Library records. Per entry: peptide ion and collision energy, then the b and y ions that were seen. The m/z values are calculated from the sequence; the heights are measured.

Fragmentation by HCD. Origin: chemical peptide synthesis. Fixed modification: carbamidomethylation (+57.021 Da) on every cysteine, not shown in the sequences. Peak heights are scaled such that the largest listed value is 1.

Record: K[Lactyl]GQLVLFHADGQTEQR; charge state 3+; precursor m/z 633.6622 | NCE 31
BEGIN PEAKS
(175.119, 0.77) y1
(258.145, 0.69) b2
(303.178, 0.20) y2
(331.167, 0.02) y5++
(386.203, 0.65) b3
(432.220, 0.13) y3
(498.287, 0.09) b8++
(499.287, 0.20) b4
(521.239, 0.89) y9++
(533.268, 0.26) y4
(594.773, 0.45) y10++
(619.830, 0.03) b11++
(651.315, 0.47) y11++
(661.326, 0.09) y5
(700.849, 0.65) y12++
(711.440, 0.03) b6
(718.348, 0.25) y6
(734.383, 0.06) b13++
(757.392, 0.25) y13++
(821.421, 0.20) y14++
(833.375, 0.60) y7
(849.932, 0.53) y15++
(858.508, 0.09) b7
(904.412, 1.00) y8
(1041.471, 0.38) y9
(1188.539, 0.04) y10
(1301.623, 0.16) y11
(1400.692, 0.03) y12
END PEAKS

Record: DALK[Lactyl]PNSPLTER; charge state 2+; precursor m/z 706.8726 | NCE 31
BEGIN PEAKS
(175.119, 0.10) y1
(187.071, 0.07) b2
(300.155, 0.15) b3
(304.162, 0.01) y2
(405.209, 0.01) y3
(457.241, 0.05) y8++
(500.271, 0.03) b4
(518.293, 0.01) y4
(557.299, 0.07) y9++
(597.324, 0.01) b5
(615.346, 0.03) y5
(649.359, 0.01) y11++
(702.378, 0.03) y6
(816.421, 0.02) y7
(913.474, 1.00) y8
(1113.590, 0.03) y9
END PEAKS

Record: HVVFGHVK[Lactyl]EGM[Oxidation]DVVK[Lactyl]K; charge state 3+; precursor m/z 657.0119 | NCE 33
BEGIN PEAKS
(147.113, 0.36) y1
(237.135, 1.00) b2
(336.203, 0.13) b3
(339.180, 0.61) b6++
(347.229, 0.87) y2
(388.714, 0.13) b7++
(446.297, 0.20) y3
(488.772, 0.16) b8++
(540.293, 0.43) b5
(545.366, 0.12) y4
(553.293, 0.17) b9++
(581.804, 0.07) b10++
(655.322, 0.07) b11++
(660.393, 0.07) y5
(677.352, 0.32) b6
(712.835, 0.74) b12++
(762.369, 0.17) b13++
(776.420, 0.19) b7
(817.416, 0.11) y13++
(864.450, 0.19) y7
(866.951, 0.23) y14++
(916.485, 0.16) y15++
(993.492, 0.20) y8
(1105.579, 0.08) b9
(1193.608, 0.24) y9
(1292.677, 0.10) y10
END PEAKS

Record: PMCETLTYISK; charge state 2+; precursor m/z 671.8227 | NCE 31
BEGIN PEAKS
(147.113, 0.62) y1
(229.101, 1.00) b2
(234.145, 0.80) y2
(347.229, 0.35) y3
(362.716, 0.04) y6++
(389.131, 0.34) b3
(510.292, 0.25) y4
(518.174, 0.12) b4
(611.340, 0.19) y5
(619.221, 0.22) b5
(623.296, 0.26) y10++
(724.424, 0.13) y6
(732.305, 0.25) b6
(825.472, 0.38) y7
(833.353, 0.03) b7
(954.514, 0.51) y8
(996.417, 0.05) b8
(1114.545, 0.82) y9
(1245.585, 0.60) y10
END PEAKS

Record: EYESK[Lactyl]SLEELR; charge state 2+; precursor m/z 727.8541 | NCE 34
BEGIN PEAKS
(175.119, 0.51) y1
(288.203, 0.21) y2
(293.113, 0.14) b2
(417.246, 0.15) y3
(422.156, 0.03) b3
(546.288, 0.20) y4
(659.372, 0.23) y5
(746.404, 1.00) y6
(946.520, 0.28) y7
(1033.552, 0.67) y8
(1162.595, 0.38) y9
END PEAKS

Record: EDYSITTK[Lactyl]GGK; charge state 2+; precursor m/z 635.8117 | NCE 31
BEGIN PEAKS
(147.113, 0.15) y1
(204.134, 0.02) y2
(245.077, 0.43) b2
(261.156, 0.28) y3
(388.729, 0.01) y7++
(408.140, 0.07) b3
(461.272, 0.28) y4
(495.172, 0.01) b4
(562.320, 0.27) y5
(571.290, 0.18) y10++
(663.367, 1.00) y6
(776.451, 0.41) y7
(810.352, 0.01) b7
(863.483, 0.40) y8
(1026.547, 0.16) y9
(1141.573, 0.02) y10
END PEAKS

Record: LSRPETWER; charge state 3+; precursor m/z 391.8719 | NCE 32
BEGIN PEAKS
(175.119, 0.54) y1
(179.116, 0.01) b3++
(201.123, 0.05) b2
(304.162, 0.10) y2
(357.224, 0.04) b3
(409.196, 0.09) y6++
(454.277, 0.01) b4
(487.246, 0.16) y7++
(490.241, 0.10) y3
(530.762, 1.00) y8++
(583.320, 0.03) b5
(591.289, 0.04) y4
(684.367, 0.01) b6
(720.331, 0.01) y5
(817.384, 0.09) y6
END PEAKS

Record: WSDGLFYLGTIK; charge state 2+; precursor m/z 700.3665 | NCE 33
BEGIN PEAKS
(147.113, 0.34) y1
(260.197, 0.19) y2
(274.119, 0.21) b2
(361.245, 0.19) y3
(418.266, 0.65) y4
(446.167, 0.06) b4
(531.350, 0.44) y5
(694.413, 0.60) y6
(841.482, 1.00) y7
(954.566, 0.17) y8
(1011.587, 0.29) y9
(1126.614, 0.72) y10
(1213.646, 0.77) y11
END PEAKS

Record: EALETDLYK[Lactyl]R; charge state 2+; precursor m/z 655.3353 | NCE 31
BEGIN PEAKS
(175.119, 0.82) y1
(201.087, 0.93) b2
(314.171, 0.20) b3
(375.235, 0.27) y2
(434.232, 0.01) y6++
(498.753, 0.03) y7++
(538.298, 0.36) y3
(555.295, 0.08) y8++
(568.280, 0.01) b9++
(651.382, 0.44) y4
(659.288, 0.02) b6
(766.409, 0.62) y5
(867.457, 1.00) y6
(935.436, 0.01) b8
(996.500, 0.66) y7
(1109.584, 0.39) y8
(1180.621, 0.03) y9
END PEAKS

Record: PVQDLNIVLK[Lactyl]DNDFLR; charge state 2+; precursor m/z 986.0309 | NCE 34
BEGIN PEAKS
(175.119, 0.46) y1
(197.128, 0.42) b2
(288.203, 0.15) y2
(325.187, 0.35) b3
(435.271, 0.33) y3
(440.214, 0.57) b4
(550.298, 0.10) y4
(553.298, 0.10) b5
(664.341, 0.41) y5
(667.341, 0.27) b6
(779.368, 0.30) y6
(780.425, 0.14) b7
(979.484, 0.40) y7
(1092.568, 0.96) y8
(1191.637, 1.00) y9
(1304.721, 0.30) y10
(1418.764, 0.43) y11
(1531.848, 0.19) y12
(1646.875, 0.10) y13
END PEAKS

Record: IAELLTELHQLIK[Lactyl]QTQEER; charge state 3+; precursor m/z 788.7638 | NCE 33
BEGIN PEAKS
(175.119, 0.26) y1
(185.128, 0.99) b2
(304.162, 0.19) y2
(314.171, 1.00) b3
(427.255, 0.26) b4
(433.204, 0.11) y3
(495.746, 0.06) y7++
(540.339, 0.03) b5
(552.288, 0.03) y8++
(561.263, 0.16) y4
(574.819, 0.03) b10++
(631.361, 0.02) b11++
(662.310, 0.40) y5
(672.859, 0.02) y10++
(741.389, 0.38) y11++
(770.429, 0.03) b7
(790.369, 0.54) y6
(797.931, 0.14) y12++
(862.452, 0.07) y13++
(912.976, 0.41) y14++
(969.518, 0.47) y15++
(990.485, 0.99) y7
(1020.572, 0.05) b9
(1026.060, 0.23) y16++
(1090.582, 0.29) y17++
(1103.569, 0.55) y8
(1126.100, 0.37) y18++
(1148.631, 0.14) b10
(1216.653, 0.65) y9
(1261.715, 0.16) b11
(1344.712, 0.70) y10
(1374.799, 0.09) b12
(1481.771, 0.37) y11
(1594.855, 0.09) y12
(1723.897, 0.03) y13
(1824.945, 0.04) y14
END PEAKS

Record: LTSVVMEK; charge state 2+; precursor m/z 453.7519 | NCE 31
BEGIN PEAKS
(147.113, 0.37) y1
(215.139, 0.46) b2
(276.155, 0.41) y2
(302.171, 0.04) b3
(303.170, 0.03) y5++
(346.686, 0.01) y6++
(397.210, 0.07) y7++
(407.196, 0.45) y3
(500.308, 0.01) b5
(506.264, 0.39) y4
(605.333, 0.17) y5
(692.365, 1.00) y6
(793.412, 0.44) y7
END PEAKS

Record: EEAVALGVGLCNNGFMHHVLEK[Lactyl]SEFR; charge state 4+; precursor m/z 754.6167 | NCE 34
BEGIN PEAKS
(175.119, 1.00) y1
(226.119, 0.59) y3++
(259.092, 0.18) b2
(322.187, 0.26) y2
(330.130, 0.38) b3
(613.319, 0.29) b6
(900.414, 0.39) b17++
(901.936, 0.26) y14++
(958.957, 0.47) y15++
(980.505, 0.23) y7
(1079.573, 0.39) y8
(1216.632, 0.36) y9
END PEAKS